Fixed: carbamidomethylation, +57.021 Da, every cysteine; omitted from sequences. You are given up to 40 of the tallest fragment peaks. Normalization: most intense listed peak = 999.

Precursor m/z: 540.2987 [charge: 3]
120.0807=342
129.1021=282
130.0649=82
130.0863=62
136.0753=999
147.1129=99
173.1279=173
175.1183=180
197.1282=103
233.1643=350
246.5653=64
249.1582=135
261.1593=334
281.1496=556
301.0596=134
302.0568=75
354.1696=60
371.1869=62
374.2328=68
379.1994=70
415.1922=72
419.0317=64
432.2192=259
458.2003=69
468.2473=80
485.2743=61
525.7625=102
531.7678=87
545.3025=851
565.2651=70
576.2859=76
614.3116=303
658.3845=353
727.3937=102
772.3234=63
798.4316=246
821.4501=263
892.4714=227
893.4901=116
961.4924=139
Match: KDLQEIAYILQER (confidence 99%)
Modifications: none; Molecular formula: C72H119N19O23; Theoretical neutral mass: 1617.8726 Da; Error: +1.0 ppm; Matched intensity: 50%; From protein: Oligoendopeptidase F (BATR1942_14395, A0ABN3ZHZ2); Protein's organism: Bacillus atrophaeus; Order not fixed by the main ion series: K1-Q4, Q11-E12
Fragment ions:
mz,ion
136.08,Y immonium
545.30,y4+
658.38,y5+
614.31,b5+
821.45,y6+
432.22,y3+
798.43,b7+
175.12,y1+
961.49,b8+
727.39,b6+
468.25,b4-NH3+
415.19,y3-NH3+
485.27,b4+

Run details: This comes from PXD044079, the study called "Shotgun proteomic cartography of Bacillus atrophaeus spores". The sample was prepared from Bacillus atrophaeus ATCC 9372. Sample details: strain: ATCC 9372; material: spores; extract: SDS-PAGE single band, trypsin digest. The digestion used trypsin. Which instrument? Q Exactive HF.